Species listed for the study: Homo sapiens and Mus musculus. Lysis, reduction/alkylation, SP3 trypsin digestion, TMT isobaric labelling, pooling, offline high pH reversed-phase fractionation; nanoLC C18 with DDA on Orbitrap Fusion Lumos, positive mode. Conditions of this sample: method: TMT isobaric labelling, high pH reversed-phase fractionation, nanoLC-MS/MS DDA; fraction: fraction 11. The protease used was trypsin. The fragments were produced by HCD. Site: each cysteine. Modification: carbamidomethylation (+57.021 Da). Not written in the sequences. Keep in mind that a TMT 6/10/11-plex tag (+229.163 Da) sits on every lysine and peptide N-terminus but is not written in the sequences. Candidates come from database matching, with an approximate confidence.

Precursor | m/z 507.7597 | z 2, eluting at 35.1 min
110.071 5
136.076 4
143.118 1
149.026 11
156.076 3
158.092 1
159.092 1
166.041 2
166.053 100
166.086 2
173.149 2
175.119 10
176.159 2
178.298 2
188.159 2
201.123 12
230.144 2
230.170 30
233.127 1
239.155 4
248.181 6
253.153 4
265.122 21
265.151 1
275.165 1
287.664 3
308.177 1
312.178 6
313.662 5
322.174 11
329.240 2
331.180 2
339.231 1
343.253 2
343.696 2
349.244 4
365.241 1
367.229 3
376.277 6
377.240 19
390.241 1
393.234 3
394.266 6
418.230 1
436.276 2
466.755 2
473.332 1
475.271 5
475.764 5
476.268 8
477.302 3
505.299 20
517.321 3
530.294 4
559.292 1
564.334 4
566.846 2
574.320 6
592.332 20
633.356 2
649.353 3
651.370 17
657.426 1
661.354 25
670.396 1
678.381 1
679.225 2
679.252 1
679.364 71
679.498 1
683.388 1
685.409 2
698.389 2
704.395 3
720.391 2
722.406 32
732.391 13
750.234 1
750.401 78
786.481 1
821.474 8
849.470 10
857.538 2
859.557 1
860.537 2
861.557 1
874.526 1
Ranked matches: {"FQSSAVM[Oxidation]": "99%"}
Formula: C41[13C]4H72N9[15N]O14S
Calculated monoisotopic mass: 1013.5055 Da
Precursor error: -0.6 ppm
Share of listed intensity explained: 73%
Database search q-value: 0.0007
Precursor neutral mass: 1013.505 Da
Cleavage: one end was not made by the enzyme
Order not shown by the fragments: none
Annotation: y1 at 166.05, y2 at 265.12, b1 at 377.24, b2 at 505.30, b3 at 592.33, b4 at 679.36, b5 at 750.40, b6 at 849.47, y2-CH4SO at 201.12, b3-H2O at 574.32, b4-H2O at 661.35, b5-H2O at 732.39, a1 at 349.24, a2 at 477.30, a3 at 564.33, a4 at 651.37, a5 at 722.41, a6 at 821.47, parent-CH4SO(2+) at 475.76, tag ion at 230.17